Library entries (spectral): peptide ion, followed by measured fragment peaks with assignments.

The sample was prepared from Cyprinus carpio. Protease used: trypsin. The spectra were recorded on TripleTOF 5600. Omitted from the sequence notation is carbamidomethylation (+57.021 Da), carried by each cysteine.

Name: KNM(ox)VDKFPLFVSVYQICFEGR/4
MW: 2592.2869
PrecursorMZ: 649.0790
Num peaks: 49
120.079 279 F immonium
129.102 93
136.072 176
175.120 224 y1
228.133 93
232.142 361 y2
245.128 93 b4++
252.104 132
261.159 132 LF internal
337.129 132
340.171 93
358.216 225 FPL internal
361.184 175 y3
385.152 132
437.173 132
457.264 88
485.286 162
508.251 364 y4
556.287 93
668.284 999 y5
668.370 132 b11++
669.303 412
698.375 181
706.345 93
711.871 93 b12++
761.419 175 b13++
781.360 721 y6
785.383 175
816.419 132
816.466 132
831.457 110
879.457 224
892.404 168 y7-NH3
909.457 132
931.445 180
976.490 132 b8
1002.542 136
1030.494 88
1037.443 180
1072.557 88 b9-NH3
1090.572 88
1094.500 88
1106.549 88
1135.523 95
1155.577 88
1171.548 88 y9
1202.603 88
1405.704 88 b12-NH3
1799.996 47
Confidence in the match: 99%

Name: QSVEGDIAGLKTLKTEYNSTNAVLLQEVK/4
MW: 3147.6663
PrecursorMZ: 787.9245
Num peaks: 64
129.102 120 y1-H2O
136.077 81 Y immonium
198.087 82 b2-H2O
216.099 52 b2
229.119 92 VE internal
242.153 90
246.180 145 y2
252.135 82
258.110 98 QE internal
270.142 89
280.135 75
284.088 63 EGD-H2O internal
285.156 97 NAV internal
298.139 146 b3-NH3
302.098 150 EGD internal
315.167 80 b3
355.237 63
357.183 90
357.215 112 y3-H2O
369.176 69
371.192 106 LQE internal
375.219 100 y3
398.244 64
426.199 101 b4-H2O
427.182 60 b4-NH3
484.276 79 LLQE internal
485.278 108 y4-H2O
486.253 144 y4-NH3
503.281 291 y4
581.226 52
583.344 67
584.377 50
598.245 245 b6-H2O
599.234 173 b6-NH3
616.365 555 y5
711.334 157 b7-H2O
712.315 98 b7-NH3
729.450 999 y6
782.364 94 b8-H2O
783.422 108 prec-H2O++++
828.523 539 y7
839.387 213 b9-H2O
869.472 56
899.554 369 y8
900.545 60
902.487 76 y25+++
945.509 72 y26+++
952.477 188 b10-H2O
965.495 61 b18-H2O++
978.525 52 y27+++
996.585 57 y9-NH3
1009.486 64
1013.598 448 y9
1097.641 53
1114.647 217 y10
1117.054 67 b21-NH3++
1152.552 68 b22-NH3++
1201.683 181 y11
1202.660 77
1295.683 67 b13-NH3
1315.721 137 y12
1547.838 58
1930.992 67 b18-NH3
2303.140 64 b22-H2O
Confidence in the match: 99%

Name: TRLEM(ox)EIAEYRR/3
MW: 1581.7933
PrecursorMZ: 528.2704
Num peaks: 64
129.103 31
175.120 53 y1
241.129 59 b2-NH3
247.648 103 y3++
258.153 27 b2
268.132 25
286.139 21
303.146 19
324.164 22 b5++
338.193 23
371.231 23
404.228 111 y6++
434.249 18
466.237 19
472.280 40
477.261 52 y3-NH3
478.262 60
492.262 62
494.279 27 y3
500.280 66 b4
500.935 18
501.254 20
506.940 999 prec-CH4SO+++
515.281 42
522.273 22 prec-H2O+++
522.599 21 prec-NH3+++
523.264 23
538.276 28
545.276 19 b9++
563.286 126
579.281 62
583.320 61 b5-CH4SO
586.312 25
588.308 24
606.301 64 y4-NH3
623.328 37 y4
631.332 121 y10-CH4SO++
634.321 88
647.321 46 b5
651.335 24
652.336 25
663.326 33 y10++
668.322 19
672.854 25
677.334 138 y5-NH3
681.859 60
684.373 41
694.362 58 y5
712.364 228 b6-CH4SO
747.414 29
748.380 37
776.362 105 b6
790.430 33 y6-NH3
797.454 21
818.413 27
825.441 33
834.428 29
835.448 22
896.501 18
997.536 26
1019.535 43 y8-CH4SO
1025.519 62
1089.527 39 b9
1148.571 33 y9-CH4SO
Confidence in the match: 99%

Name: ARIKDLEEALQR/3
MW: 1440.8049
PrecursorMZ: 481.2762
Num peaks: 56
102.056 167 E immonium
120.083 107
129.105 495
147.116 107
157.058 107
175.121 221 y1
197.126 161
203.062 161
211.117 161 b2-NH3
235.114 164
260.202 274
288.206 161
303.177 161 y2
331.212 161
381.213 227
399.236 161 y3-NH3
413.187 161
416.269 161 y3
470.292 215
487.309 450 y4
488.302 167
535.283 215
575.301 368
584.357 388 b5
600.343 167
608.338 215
616.344 999 y5
676.373 186
686.389 186
695.377 274
698.385 221
727.407 218
745.386 274 y6
760.438 221
772.331 161
789.458 177
826.439 215
859.517 167
875.489 215
886.471 107
899.442 107
908.429 107
916.494 107
949.482 107
958.565 113
1023.558 107
1043.574 107
1197.632 167 y10-NH3
1205.631 54
1205.690 54
1388.727 54
1400.570 54
1454.363 54
1466.676 54
1470.747 54
1551.876 57
Confidence in the match: 99%

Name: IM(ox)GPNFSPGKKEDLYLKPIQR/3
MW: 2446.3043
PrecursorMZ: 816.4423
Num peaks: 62
129.097 89
130.091 89
175.115 84 y1
180.102 352
186.125 89
197.128 127 b2-CH4SO
212.108 211
242.191 84
258.151 84
261.127 131 b2
269.115 127
280.163 84
303.176 84 y2
355.156 84
360.166 84
374.194 84
403.241 84
416.162 131
456.240 84
458.208 84
496.293 169 y4-NH3
513.311 999 y4
514.321 169
641.419 391 y5
655.346 127
708.347 127
730.074 256
754.495 307 y6
778.744 169 y20+++
795.444 169
886.504 211 y15++
917.541 169 y7
918.571 216
931.472 127
1002.516 89
1030.632 127 y8
1031.670 131
1044.595 220
1066.108 87
1094.094 295 y19++
1094.610 689
1131.608 85
1146.637 127
1168.114 84
1173.646 84
1241.677 127
1242.659 84
1259.647 84
1275.642 89
1275.721 211
1280.642 84
1299.575 84
1402.795 116 y11
1402.877 84
1434.666 84
1587.907 84 y13
1684.946 84
1684.986 347 y14
1685.052 42
1772.063 84
1772.942 45
2447.290 258 prec
Confidence in the match: 99%